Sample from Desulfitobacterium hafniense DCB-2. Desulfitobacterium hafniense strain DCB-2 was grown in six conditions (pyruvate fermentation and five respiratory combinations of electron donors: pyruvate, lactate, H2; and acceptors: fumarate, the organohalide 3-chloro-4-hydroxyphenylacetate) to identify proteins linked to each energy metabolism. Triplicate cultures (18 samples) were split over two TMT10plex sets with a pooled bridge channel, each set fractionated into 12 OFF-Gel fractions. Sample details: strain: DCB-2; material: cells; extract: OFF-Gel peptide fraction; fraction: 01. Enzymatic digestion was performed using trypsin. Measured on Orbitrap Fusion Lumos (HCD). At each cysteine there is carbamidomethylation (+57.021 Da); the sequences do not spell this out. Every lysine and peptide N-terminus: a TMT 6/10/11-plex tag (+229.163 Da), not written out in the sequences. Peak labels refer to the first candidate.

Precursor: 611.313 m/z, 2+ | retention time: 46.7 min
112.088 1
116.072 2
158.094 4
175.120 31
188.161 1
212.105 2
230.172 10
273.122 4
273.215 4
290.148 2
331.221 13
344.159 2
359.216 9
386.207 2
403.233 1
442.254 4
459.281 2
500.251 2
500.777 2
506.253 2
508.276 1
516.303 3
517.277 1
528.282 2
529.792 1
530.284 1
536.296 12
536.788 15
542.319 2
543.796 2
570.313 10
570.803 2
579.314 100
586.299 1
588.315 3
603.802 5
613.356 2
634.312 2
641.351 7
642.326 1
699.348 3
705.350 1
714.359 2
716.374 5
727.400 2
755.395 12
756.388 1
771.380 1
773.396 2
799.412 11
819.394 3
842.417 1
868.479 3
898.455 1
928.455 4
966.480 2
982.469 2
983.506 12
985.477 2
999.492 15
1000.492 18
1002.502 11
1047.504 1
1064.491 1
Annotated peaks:
| m/z | ion |
|---|---|
| 112.088 | Imm-R-17 |
| 158.094 | y1-17 |
| 175.120 | y1 |
| 230.172 | whole tag |
| 273.122 | y2-17 |
| 290.148 | y2 |
| 331.221 | a1 |
| 359.216 | b1 |
| 386.207 | y3-17 |
| 403.233 | y3 |
| 442.254 | b2-64 |
| 500.251 | y4-17 |
| 506.253 | b2 |
| 517.277 | y4 |
| 570.313 | b3-64 |
| 579.314 | parent-64^2 |
| 588.315 | y5 |
| 634.312 | b3 |
| 641.351 | b4-64 |
| 699.348 | y6-17 |
| 705.350 | b4 |
| 716.374 | y6 |
| 755.395 | b5-64 |
| 799.412 | y7-64 |
| 819.394 | b5 |
| 868.479 | b6-64 |
| 983.506 | b7-64 |
| 1047.504 | b7 |
Hits:
#1 EM(+15.99)QANLDR | firm
PTMs: oxidation on M2
Matched intensity: 67%
Source protein: Uncharacterized protein (Dhaf_2216, B8FSN8)
Protein positions: 34-41
Protein's organism: Desulfitobacterium hafniense
Measured neutral mass: 1220.611 Da